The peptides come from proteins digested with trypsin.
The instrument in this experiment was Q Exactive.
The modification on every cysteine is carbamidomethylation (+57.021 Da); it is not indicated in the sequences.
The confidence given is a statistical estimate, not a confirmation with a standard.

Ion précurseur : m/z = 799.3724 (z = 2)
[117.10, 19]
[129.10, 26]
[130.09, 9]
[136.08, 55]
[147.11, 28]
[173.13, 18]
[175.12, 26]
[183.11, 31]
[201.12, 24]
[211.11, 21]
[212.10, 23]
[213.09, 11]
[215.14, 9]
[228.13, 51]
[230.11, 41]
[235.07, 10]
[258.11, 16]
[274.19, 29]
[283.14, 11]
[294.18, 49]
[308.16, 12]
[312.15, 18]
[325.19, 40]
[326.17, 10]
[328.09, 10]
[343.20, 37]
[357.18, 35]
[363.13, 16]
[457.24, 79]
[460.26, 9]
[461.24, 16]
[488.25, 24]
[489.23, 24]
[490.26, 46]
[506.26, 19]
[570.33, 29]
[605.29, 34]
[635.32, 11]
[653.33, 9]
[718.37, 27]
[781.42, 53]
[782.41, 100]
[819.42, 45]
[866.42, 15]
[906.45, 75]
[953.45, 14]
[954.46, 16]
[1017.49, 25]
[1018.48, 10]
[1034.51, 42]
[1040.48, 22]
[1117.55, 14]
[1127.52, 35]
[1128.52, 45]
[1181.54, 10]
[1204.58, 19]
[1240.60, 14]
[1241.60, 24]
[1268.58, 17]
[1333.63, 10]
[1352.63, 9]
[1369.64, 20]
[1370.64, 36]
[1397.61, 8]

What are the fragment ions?
y1	175.12
y2	274.19
y4	490.26
y5	605.29
y6	718.37
y7	819.42
y8	906.45
y9	1034.51
y10	1181.54
y11	1268.58
y12	1397.61
b2	201.12
y9-NH3	1017.49
y10-CH4SO	1117.55
y11-CH4SO	1204.58
y12-CH4SO	1333.63
b2-H2O	183.11
b3-H2O	312.15
a2	173.13
int. SM[+15.9949]Q	363.13

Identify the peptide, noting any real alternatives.
VTESM[+15.9949]QSTLDSEVR (98%)
Probably co-isolated: VQELSSSSSSTELSR (2+, m/z 798.89): b2 228.13, b3 357.18, y8 866.42, y9 953.45, y10 1040.48, y11 1127.52, y12 1240.60, y13 1369.64